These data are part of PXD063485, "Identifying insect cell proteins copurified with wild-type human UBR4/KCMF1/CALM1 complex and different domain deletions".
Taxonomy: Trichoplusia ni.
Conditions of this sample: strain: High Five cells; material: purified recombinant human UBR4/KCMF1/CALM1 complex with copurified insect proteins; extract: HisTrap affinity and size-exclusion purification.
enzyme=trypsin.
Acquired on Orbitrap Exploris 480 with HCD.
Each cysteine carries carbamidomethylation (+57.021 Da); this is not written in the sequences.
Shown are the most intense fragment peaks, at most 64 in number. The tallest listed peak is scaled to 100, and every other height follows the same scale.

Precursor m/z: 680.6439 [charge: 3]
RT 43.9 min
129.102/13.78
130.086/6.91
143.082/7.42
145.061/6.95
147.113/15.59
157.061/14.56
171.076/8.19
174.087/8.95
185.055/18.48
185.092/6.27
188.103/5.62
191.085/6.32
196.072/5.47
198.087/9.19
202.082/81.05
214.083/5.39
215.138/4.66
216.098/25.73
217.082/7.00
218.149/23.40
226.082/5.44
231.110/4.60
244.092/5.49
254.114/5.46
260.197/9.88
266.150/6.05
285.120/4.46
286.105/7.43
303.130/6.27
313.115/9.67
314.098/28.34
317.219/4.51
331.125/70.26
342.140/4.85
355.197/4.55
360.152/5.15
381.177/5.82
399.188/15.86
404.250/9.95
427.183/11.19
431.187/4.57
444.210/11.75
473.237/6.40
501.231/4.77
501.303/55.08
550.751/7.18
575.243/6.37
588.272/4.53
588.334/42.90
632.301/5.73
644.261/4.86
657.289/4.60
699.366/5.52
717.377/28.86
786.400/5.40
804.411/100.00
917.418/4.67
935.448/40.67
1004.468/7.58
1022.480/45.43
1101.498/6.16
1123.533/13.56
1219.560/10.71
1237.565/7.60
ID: SNELGSSQNTSMSESPSVAK
Assignment confidence: firm
Modifications: none; Formula: C80H134N24O36S; Calculated monoisotopic mass: 2038.9113 Da; Matched intensity: 83%; Cleavages seen: 16 of 19; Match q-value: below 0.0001; Protein: Chromodomain-helicase-DNA-binding protein 7 (LOC113501251, A0A7E5WBN9); Protein positions: 1104-1123; Measured neutral mass: 2038.910 Da
Annotated peaks: y1-H2O (129.102), y1-NH3 (130.086), int. GS (145.061), y1 (147.113), a2 (174.087), b2-NH3 (185.055), int. SP (185.092), int. SQ-CO (188.103), int. SQ-H2O (198.087), b2 (202.082), int. SQ (216.098), int. SE (217.082), y2 (218.149), int. NE-H2O (226.082), int. NE (244.092), a3 (303.130), b3-H2O (313.115), b3-NH3 (314.098), y3 (317.219), b3 (331.125), int. PSVA (355.197), int. GSSQ (360.152), y4 (404.250), b4-NH3 (427.183), int. SQNT (431.187), b4 (444.210), a5 (473.237), b5 (501.231), y5 (501.303), y6 (588.334), b7-H2O (657.289), y7-H2O (699.366), y7 (717.377), y8-H2O (786.400), y8 (804.411), y9 (935.448), y10-H2O (1004.468), y10 (1022.480), y11 (1123.533), y12-H2O (1219.560), y12 (1237.565)